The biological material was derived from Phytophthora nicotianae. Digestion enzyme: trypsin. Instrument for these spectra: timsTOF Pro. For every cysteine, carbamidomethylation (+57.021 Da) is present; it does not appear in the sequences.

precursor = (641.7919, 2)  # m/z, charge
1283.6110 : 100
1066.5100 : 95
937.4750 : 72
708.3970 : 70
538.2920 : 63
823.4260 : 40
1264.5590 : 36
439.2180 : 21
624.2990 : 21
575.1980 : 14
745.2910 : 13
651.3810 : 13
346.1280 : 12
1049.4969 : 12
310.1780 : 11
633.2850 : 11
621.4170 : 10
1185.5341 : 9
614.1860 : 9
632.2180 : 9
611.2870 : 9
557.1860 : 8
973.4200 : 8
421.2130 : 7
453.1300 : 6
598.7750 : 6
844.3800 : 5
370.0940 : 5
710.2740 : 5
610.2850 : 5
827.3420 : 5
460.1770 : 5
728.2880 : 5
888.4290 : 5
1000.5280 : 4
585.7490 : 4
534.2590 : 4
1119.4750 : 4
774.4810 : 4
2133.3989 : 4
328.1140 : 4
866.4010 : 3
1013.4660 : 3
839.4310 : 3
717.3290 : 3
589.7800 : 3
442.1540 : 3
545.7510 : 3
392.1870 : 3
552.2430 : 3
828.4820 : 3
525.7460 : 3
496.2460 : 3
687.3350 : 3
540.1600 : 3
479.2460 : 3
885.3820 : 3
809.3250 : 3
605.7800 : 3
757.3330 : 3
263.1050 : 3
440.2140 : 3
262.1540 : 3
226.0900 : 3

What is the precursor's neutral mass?
M = (m/z − 1.00728) × 2 = 1281.569 Da.

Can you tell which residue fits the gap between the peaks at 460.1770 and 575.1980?
The interval measures 115.0210 and matches aspartate (D), residue mass 115.0269.

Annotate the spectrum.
[(310.1780, "y2"), (439.2180, "y3"), (538.2920, "y4"), (651.3810, "y5"), (708.3970, "y6"), (823.4260, "y7"), (937.4750, "y8"), (1066.5100, "y9"), (346.1280, "b3"), (460.1770, "b4"), (575.1980, "b5"), (632.2180, "b6"), (844.3800, "b8"), (973.4200, "b9"), (421.2130, "y3-H2O"), (1049.4969, "y9-NH3"), (328.1140, "b3-H2O"), (442.1540, "b4-H2O"), (557.1860, "b5-H2O"), (728.2880, "b7-NH3"), (827.3420, "b8-NH3"), (1119.4750, "b10-NH3"), (633.2850, "p-NH3++"), (392.1870, "internal VEY")]

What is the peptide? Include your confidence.
SQ[Deamidated]ENDGIVEYK (very strong, 98%)

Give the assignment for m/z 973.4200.
m/z: 973.4200 | Ion: b9 | Description: the first 9 residues (SQENDGIVE), charge 1+

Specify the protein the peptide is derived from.
Uncharacterized protein (AM587_10013415, A0A0W8C1X1), residues 419 to 429; the same sequence is also encoded elsewhere (other genes: 3).